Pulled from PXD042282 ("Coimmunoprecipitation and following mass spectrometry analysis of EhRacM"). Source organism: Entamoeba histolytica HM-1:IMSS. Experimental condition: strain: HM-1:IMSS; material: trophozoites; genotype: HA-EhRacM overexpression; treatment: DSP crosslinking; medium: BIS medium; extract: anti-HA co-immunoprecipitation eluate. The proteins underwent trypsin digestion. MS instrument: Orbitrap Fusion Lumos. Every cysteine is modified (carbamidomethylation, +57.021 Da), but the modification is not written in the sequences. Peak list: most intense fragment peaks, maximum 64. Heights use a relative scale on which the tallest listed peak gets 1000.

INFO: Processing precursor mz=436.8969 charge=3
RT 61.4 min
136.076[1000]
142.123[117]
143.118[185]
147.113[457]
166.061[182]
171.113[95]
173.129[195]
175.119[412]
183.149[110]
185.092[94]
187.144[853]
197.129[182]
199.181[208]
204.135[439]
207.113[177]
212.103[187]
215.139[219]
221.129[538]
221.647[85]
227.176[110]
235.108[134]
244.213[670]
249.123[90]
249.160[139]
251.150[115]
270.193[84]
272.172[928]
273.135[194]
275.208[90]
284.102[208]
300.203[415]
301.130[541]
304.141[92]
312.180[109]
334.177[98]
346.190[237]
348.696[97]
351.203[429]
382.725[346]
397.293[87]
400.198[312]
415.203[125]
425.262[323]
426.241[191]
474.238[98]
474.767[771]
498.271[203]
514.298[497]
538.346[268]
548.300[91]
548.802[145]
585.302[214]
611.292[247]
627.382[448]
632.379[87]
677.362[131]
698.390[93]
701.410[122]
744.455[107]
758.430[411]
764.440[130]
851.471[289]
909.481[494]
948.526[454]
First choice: VYHPNISFFGK 0.99
Molecular formula: C64H89N15O15 | Theoretical neutral mass: 1307.6663 Da | Precursor error: +2.0 ppm | Backbone bonds with an ion: 7 of 10 | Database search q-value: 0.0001 | Source protein: Ubiquitin-conjugating enzyme family protein (EHI_164400, C4M1S2) | Protein's organism: Entamoeba histolytica | Neutral mass: 1307.669 Da | Residues whose order the peaks leave open: V1-H3, P4-N5
Annotation:
136.076[1000] immonium Y
142.123[117] unassigned
143.118[185] unassigned
147.113[457] y1
166.061[182] unassigned
171.113[95] unassigned
173.129[195] unassigned
175.119[412] unassigned
183.149[110] unassigned
185.092[94] unassigned
187.144[853] unassigned
197.129[182] unassigned
199.181[208] unassigned
204.135[439] y2
207.113[177] unassigned
212.103[187] unassigned
215.139[219] unassigned
221.129[538] unassigned
221.647[85] unassigned
227.176[110] unassigned
235.108[134] unassigned
244.213[670] unassigned
249.123[90] unassigned
249.160[139] unassigned
251.150[115] unassigned
270.193[84] unassigned
272.172[928] unassigned
273.135[194] unassigned
275.208[90] unassigned
284.102[208] unassigned
300.203[415] unassigned
301.130[541] unassigned
304.141[92] unassigned
312.180[109] unassigned
334.177[98] y3-NH3
346.190[237] unassigned
348.696[97] unassigned
351.203[429] y3
382.725[346] unassigned
397.293[87] unassigned
400.198[312] b3
415.203[125] unassigned
425.262[323] unassigned
426.241[191] unassigned
474.238[98] unassigned
474.767[771] unassigned
498.271[203] y4
514.298[497] unassigned
538.346[268] unassigned
548.300[91] unassigned
548.802[145] unassigned
585.302[214] y5
611.292[247] b5
627.382[448] unassigned
632.379[87] unassigned
677.362[131] unassigned
698.390[93] y6
701.410[122] unassigned
744.455[107] unassigned
758.430[411] unassigned
764.440[130] unassigned
851.471[289] unassigned
909.481[494] y8
948.526[454] unassigned